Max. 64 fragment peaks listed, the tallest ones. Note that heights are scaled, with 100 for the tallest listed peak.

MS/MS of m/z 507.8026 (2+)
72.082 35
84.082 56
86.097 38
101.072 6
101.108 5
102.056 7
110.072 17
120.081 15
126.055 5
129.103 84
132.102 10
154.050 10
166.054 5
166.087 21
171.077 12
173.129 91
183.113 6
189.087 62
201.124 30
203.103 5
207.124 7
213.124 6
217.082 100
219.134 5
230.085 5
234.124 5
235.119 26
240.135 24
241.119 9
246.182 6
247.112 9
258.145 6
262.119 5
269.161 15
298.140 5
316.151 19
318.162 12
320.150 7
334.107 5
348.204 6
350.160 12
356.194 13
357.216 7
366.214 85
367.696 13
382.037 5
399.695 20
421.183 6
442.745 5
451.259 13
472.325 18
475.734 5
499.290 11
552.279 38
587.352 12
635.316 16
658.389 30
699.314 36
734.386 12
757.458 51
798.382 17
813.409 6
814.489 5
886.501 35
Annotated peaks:
m/z 132.102: y1 +L
m/z 472.325: y4 +AIR
m/z 587.352: y5 +D
m/z 658.389: y6 +A
m/z 757.458: y7 +V
m/z 886.501: y8 +E
m/z 258.145: b2 +KE
m/z 357.216: b3 +V
m/z 240.135: b2-H2O
m/z 241.119: b2-NH3
m/z 101.108: a1
m/z 499.290: precursor-NH3²⁺
m/z 72.082: immonium V
m/z 84.082: immonium K-NH3
m/z 86.097: immonium L/I
m/z 102.056: immonium E
Leading candidate: KEVADAIRL (high)
PTMs: none | Chemical formula: C44H79N13O14 | Matched intensity: 28% | Backbone bonds with an ion: 6 of 8 | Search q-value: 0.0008 | Species: Homo sapiens | Order not fixed by the main ion series: A6-R8
Likely interfering peptide: SEVM(+15.99)GEPHL, 2+, precursor 507.73. Ions: b2 217.082, y2 269.161, b3 316.151, y3 366.214, y5 552.279, y6 699.314, y7 798.382

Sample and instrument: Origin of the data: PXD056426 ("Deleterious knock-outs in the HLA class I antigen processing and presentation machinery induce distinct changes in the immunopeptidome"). Species: Homo sapiens. Sample conditions: strain: HAP1; material: cultured cells; extract: HLA class I immunopeptides (W6/32 immunoprecipitation). The peptides were measured without protease digestion. The mass spectrometer used was Q Exactive HF, with HCD as the fragmentation method.